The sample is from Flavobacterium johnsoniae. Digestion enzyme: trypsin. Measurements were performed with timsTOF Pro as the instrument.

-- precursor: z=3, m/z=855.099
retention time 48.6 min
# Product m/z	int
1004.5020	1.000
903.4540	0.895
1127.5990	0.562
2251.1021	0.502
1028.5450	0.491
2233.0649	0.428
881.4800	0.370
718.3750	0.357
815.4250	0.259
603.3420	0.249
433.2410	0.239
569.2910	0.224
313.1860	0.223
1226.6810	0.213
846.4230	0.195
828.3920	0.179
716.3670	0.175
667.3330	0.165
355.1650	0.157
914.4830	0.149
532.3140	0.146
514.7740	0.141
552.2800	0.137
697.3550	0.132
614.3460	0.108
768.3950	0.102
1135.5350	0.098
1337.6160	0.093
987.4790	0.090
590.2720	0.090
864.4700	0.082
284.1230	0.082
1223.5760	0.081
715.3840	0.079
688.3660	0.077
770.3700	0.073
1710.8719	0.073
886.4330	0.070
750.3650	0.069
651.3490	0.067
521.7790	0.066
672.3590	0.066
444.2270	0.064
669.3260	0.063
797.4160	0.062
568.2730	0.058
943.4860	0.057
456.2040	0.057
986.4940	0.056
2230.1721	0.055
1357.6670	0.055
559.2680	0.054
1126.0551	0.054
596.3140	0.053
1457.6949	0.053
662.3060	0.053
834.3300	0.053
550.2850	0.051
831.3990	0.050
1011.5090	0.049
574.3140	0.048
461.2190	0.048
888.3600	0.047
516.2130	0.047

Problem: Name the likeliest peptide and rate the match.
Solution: AIQPQETLFVVDSMTGQDAVNTAK (0.99)

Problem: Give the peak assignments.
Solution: y10+ at 1004.5020 | y9+ at 903.4540 | b10+ at 1127.5990 | y21+ at 2251.1021 | b9+ at 1028.5450 | y21-H2O+ at 2233.0649 | b8+ at 881.4800 | y7+ at 718.3750 | y6+ at 603.3420 | y4+ at 433.2410 | int. PQETL at 569.2910 | b3+ at 313.1860 | b11+ at 1226.6810 | y8+ at 846.4230 | int. PQETLF at 716.3670 | b6+ at 667.3330 | y5+ at 532.3140 | b7+ at 768.3950 | y11+ at 1135.5350 | y13+ at 1337.6160 | y10-NH3+ at 987.4790 | y9-NH3+ at 886.4330 | b7-H2O+ at 750.3650 | y11++ at 568.2730 | y10-H2O+ at 986.4940 | y11-H2O++ at 559.2680 | y21++ at 1126.0551 | b9-NH3+ at 1011.5090

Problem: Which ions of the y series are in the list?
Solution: y4, y5, y6, y7, y8, y9, y10, y11, y13 and y21.

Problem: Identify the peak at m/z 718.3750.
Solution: m/z: 718.3750 | Ion: y7+ | Description: the last 7 residues (DAVNTAK), charge 1+

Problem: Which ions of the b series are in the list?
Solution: b3, b6, b7, b8, b9, b10 and b11.